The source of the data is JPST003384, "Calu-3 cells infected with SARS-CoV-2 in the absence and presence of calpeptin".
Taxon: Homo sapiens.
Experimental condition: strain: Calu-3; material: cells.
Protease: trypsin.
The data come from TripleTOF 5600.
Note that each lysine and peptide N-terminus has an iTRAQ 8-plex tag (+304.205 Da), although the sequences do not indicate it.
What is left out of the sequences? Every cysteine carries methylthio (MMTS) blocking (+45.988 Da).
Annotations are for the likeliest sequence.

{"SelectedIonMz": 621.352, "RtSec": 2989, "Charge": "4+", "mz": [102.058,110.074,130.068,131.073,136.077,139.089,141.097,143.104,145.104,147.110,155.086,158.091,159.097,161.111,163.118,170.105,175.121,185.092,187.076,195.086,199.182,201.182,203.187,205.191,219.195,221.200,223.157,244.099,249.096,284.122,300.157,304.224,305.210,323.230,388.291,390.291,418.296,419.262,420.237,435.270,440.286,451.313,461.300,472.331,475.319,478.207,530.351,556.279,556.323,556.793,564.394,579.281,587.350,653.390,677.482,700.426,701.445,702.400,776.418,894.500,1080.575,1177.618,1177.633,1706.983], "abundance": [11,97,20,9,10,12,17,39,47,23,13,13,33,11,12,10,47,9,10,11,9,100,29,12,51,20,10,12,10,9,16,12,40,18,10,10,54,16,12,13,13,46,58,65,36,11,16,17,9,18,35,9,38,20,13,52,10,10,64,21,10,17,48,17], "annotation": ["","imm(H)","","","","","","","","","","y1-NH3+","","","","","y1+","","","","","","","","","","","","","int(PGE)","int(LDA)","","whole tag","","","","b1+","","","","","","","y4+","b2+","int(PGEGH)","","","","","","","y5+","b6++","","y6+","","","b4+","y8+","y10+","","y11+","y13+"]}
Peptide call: LGWDPKPGEGHLDALLR, 0.90
Explained intensity: 42% | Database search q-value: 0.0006 | Protein's organism: Homo sapiens | Measured neutral mass: 2481.379 Da | Stretches of unproven order: W3-D4, P5-K6, G8-E9, G10-H11, A14-L16